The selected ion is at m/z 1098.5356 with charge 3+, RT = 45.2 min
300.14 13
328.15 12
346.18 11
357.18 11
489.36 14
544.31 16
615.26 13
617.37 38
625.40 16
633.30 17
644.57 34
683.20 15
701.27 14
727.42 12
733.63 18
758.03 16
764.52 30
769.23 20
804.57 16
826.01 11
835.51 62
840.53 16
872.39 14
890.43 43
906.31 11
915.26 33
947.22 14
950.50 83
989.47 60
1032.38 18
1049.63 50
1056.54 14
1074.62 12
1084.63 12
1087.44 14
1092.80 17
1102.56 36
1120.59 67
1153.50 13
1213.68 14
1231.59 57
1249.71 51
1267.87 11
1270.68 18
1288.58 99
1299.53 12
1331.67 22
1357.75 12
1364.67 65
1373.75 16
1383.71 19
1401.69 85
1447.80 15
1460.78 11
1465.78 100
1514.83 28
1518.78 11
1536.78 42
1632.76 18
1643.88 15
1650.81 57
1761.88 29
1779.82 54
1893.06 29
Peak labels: y4 489.36; y5 +K 617.37; y6 +F 764.52; y7 +A 835.51; y8 +D 950.50; y9 +V 1049.63; y10 +A 1120.59; y11 +E 1249.71; y11++ 625.40; y12 +D 1364.67; y13 +T 1465.78; y13++ 733.63; y14 +A 1536.78; y15 +N 1650.81; y15++ 826.01; y16 +E 1779.82; y17 +I 1893.06; y17++ 947.22; y19++ +GI 1032.38; y21++ +LE 1153.50; y24++ +KEV 1331.67; b3 +DTE 346.18; b6 +SEA 633.30; b9 +KEV 989.47; b10 +L 1102.56; b11 +E 1231.59; b12 +G 1288.58; b13 +I 1401.69; b13++ 701.27; b14 +I 1514.83; b14++ 758.03; b15 +E 1643.88; b17++ +NA 915.26; b20++ +TDE 1087.44; b27++ 1460.78; y3-NH3 357.18; y13-H2O 1447.80; y14-H2O 1518.78; y16-H2O 1761.88; y25-H2O++ 1357.75; b3-H2O 328.15; b6-H2O 615.26; b8-H2O 872.39; b10-H2O 1084.63; b11-H2O 1213.68; b12-H2O 1270.68; b13-H2O 1383.71; a13 1373.75; y21+++ or y14++ 769.23; b8 or y16++ 890.43; prec-H2O+++ 1092.80
First choice: DTESEAKEVLEGIIENATDEAVDAFKDQVK (confident)
Molecular formula: C140H225N35O56 | Theoretical neutral mass: 3292.5834 Da | Explained intensity: 89% | Cleavages seen: 21 of 29 | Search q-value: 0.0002 | Precursor neutral mass: 3292.585 Da

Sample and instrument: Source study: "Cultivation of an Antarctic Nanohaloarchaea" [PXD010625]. The sample was digested using trypsin. MS/MS acquired on Orbitrap Fusion Lumos. MS2 resolution: low (0.5 m/z tolerance).